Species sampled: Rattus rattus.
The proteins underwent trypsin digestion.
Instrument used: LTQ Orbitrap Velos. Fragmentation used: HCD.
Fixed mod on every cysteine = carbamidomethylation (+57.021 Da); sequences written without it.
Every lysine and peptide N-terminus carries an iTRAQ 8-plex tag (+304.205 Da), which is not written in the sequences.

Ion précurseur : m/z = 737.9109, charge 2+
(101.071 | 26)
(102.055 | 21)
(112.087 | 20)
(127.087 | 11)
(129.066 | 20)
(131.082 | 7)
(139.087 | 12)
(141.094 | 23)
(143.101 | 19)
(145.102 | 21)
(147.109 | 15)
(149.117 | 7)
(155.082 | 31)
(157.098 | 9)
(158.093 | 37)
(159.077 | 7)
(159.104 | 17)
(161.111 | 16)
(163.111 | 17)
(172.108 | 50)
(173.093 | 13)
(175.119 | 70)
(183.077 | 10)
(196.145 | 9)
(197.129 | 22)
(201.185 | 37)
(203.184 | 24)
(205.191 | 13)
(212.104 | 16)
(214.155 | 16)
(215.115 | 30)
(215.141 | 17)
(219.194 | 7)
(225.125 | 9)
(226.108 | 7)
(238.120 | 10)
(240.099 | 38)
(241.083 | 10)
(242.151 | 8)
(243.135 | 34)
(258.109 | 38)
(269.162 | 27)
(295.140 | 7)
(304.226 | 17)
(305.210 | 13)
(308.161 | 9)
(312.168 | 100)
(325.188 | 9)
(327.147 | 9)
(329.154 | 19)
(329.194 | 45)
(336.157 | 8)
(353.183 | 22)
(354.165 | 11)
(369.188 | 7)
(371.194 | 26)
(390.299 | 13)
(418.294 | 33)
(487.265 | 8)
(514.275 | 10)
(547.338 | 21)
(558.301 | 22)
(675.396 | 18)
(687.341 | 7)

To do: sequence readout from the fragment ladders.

Charge 2+ and m/z 737.9109 put the neutral mass of the precursor at 1473.807 Da.

From a start of water plus a proton (19.018), the y ions read from the C-terminal end:
y1 175.119: +156.101 = R
y3 329.194: +154.075 = tentatively G + P, order unknown
y5 487.265: +158.071 = tentatively A + S, or G + T, order unknown
y6 558.301: +71.036 = A
y7 687.341: +129.040 = E
MH+ minus the last y ion: 787.47 = an unassigned stretch

Take a proton (1.007) as the start and read the b series from the N-terminus:
b1 418.294: +417.287 = L/I with the terminal +304.21
b2 547.338: +129.044 = E
b3 675.396: +128.058 = Q

The complement of y 687.341 lies 113.08 from b 675.396: L/I

So far the sequence reads LEQLEA{158.071}{154.075}R, with masses in place of the unread parts. Each L may be isoleucine.

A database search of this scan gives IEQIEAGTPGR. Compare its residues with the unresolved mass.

158.071 = GT (calculated 158.069)
154.075 = PG (calculated 154.074)
Whole peptide: calculated 1473.809 Da, measured 1473.807.

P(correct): 99%
Assigned peaks:
y3-NH3 312.168
y1 175.119
y3 329.194
int EAG-H2O 240.099
int EAG 258.109
y1-NH3 158.093
b1 418.294
y2-NH3 215.115
int EQI 371.194
imm Q 101.071
y6 558.301
int EQI-H2O 353.183
b2 547.338
imm E 102.055
imm R-NH3 112.087
b3 675.396
tag ion 305.210
a1 390.299
y5 487.265
y7 687.341